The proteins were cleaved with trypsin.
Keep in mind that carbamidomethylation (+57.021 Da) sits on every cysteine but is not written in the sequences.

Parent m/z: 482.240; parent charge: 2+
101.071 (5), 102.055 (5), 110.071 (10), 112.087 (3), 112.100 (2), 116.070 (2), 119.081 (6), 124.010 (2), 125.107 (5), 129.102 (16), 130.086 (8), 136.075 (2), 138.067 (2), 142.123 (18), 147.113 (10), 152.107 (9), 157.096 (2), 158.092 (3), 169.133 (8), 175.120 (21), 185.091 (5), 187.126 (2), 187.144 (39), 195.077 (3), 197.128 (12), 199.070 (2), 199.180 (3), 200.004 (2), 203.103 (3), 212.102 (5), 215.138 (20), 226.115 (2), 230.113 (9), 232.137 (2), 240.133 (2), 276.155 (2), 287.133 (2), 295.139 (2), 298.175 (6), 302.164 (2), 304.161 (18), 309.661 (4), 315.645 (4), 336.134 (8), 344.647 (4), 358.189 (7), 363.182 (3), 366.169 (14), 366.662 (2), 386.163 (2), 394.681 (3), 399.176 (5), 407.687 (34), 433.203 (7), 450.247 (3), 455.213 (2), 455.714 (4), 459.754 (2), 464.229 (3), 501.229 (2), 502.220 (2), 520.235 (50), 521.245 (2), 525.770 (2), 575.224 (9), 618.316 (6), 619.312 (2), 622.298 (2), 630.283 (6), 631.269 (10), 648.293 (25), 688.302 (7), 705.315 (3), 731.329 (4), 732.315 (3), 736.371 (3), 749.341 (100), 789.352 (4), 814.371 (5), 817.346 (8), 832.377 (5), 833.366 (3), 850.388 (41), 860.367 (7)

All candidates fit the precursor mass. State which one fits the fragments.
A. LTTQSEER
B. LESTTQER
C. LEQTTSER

LTTQSEER, choice A. b and y ions with a match: 8 for A, 4 for B and 4 for C.

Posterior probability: 99%
Marked peaks: 175.120 is y1, 304.161 is y2, 433.203 is y3, 520.235 is y4, 648.293 is y5, 749.341 is y6, 850.388 is y7, 215.138 is b2, 158.092 is y1-NH3, 287.133 is y2-NH3, 502.220 is y4-H2O, 630.283 is y5-H2O, 631.269 is y5-NH3, 315.645 is y5-H2O 2+, 731.329 is y6-H2O, 732.315 is y6-NH3, 366.169 is y6-H2O 2+, 366.662 is y6-NH3 2+, 832.377 is y7-H2O, 833.366 is y7-NH3, 197.128 is b2-H2O, 298.175 is b3-H2O, 187.144 is a2, 185.091 is int TT-H2O, 203.103 is int TT, 212.102 is int TQ-H2O, 230.113 is int TQ, 101.071 is imm Q, 102.055 is imm E, 112.087 is imm R-NH3